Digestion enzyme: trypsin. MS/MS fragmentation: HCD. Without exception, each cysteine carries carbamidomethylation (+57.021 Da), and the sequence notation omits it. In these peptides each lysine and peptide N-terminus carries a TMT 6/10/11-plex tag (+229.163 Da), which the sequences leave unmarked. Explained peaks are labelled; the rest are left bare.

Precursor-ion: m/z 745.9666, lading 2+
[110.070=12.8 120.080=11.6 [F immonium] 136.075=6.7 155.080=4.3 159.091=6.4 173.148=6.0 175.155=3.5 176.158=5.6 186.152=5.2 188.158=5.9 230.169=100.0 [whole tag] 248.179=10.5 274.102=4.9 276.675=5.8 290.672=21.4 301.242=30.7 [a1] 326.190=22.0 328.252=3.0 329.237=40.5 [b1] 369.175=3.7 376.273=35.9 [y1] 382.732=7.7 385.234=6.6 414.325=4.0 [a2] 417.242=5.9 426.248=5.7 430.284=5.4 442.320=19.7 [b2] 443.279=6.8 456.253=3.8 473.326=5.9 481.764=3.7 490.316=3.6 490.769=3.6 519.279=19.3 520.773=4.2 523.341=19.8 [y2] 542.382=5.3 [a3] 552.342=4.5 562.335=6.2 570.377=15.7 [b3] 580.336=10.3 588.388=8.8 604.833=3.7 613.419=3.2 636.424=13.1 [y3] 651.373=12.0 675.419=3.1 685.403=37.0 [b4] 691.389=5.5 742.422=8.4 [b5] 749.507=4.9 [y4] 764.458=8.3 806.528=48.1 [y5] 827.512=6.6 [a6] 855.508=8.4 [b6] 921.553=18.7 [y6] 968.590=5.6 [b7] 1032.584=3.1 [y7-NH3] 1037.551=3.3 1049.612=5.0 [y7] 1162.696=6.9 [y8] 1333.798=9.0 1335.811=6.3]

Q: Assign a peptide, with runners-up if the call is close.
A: VLQN(+0.98)GLLFK
Probability correct: 0.95
Also possible: -

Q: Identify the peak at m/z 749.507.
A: The ion y4 gives the peak at m/z 749.507; it corresponds to the last 4 residues (LLFK), charge 1+.

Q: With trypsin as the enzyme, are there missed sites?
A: No, none.